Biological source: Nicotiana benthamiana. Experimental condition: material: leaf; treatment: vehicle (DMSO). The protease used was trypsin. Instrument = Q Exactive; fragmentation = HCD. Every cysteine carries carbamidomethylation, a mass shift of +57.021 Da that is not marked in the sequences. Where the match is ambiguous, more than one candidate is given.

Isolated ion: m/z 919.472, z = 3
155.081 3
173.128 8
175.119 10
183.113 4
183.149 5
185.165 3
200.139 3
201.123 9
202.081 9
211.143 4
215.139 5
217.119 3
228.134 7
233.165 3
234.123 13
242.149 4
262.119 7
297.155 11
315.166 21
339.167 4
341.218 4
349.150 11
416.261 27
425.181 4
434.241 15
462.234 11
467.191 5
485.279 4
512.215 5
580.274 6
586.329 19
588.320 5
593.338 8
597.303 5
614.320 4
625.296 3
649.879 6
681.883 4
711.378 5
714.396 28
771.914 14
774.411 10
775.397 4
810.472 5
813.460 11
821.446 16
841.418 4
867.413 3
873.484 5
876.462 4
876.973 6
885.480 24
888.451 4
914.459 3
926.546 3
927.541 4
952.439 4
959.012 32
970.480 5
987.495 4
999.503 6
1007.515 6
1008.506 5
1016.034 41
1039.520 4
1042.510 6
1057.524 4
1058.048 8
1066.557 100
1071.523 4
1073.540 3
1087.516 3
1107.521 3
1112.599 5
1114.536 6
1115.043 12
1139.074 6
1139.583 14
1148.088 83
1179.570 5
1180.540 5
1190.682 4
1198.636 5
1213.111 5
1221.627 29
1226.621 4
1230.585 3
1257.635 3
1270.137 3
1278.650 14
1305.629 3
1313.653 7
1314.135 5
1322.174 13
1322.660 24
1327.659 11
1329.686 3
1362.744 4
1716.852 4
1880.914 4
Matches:
* ISNFYTNFQVDEIGRVVSVGDGIAR [99%]
Modifications: none; Elemental formula: C122H190N34O39; Theoretical neutral mass: 2755.3929 Da; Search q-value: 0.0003; Neutral mass: 2755.394 Da
Fragment assignments: 1066.557: y20(2+); 1148.088: y21(2+); 1016.034: y19(2+); 959.012: y18(2+); 1221.627: y22(2+); 714.396: y14(2+); 416.261: y4; 885.480: y17(2+); 315.166: b3; 821.446: y16(2+); 434.241: a4; 1139.583: y21-NH3(2+); 1278.650: y23(2+); 771.914: y15(2+); 1322.174: y24(2+); 234.123: internal NF-CO; 349.150: internal SNF; 462.234: b4; 297.155: b3-H2O; 774.411: y8; 175.119: y1; 202.081: internal SN; 201.123: b2; 1058.048: y20-NH3(2+); 593.338: y12(2+); 173.128: a2; 228.134: internal QV; 1313.653: y24-NH3(2+); 262.119: internal NF; 1139.074: y21-H2O(2+); 1007.515: y19-NH3(2+); 876.973: y17-NH3(2+); 649.879: y13(2+); 1213.111: y22-NH3(2+); 873.484: y9; 597.303: a5; 512.215: internal SNFY; 183.113: b2-H2O; 425.181: internal NFY; 242.149: internal GIA; 200.139: internal QV-CO; 1270.137: y23-NH3(2+); 625.296: b5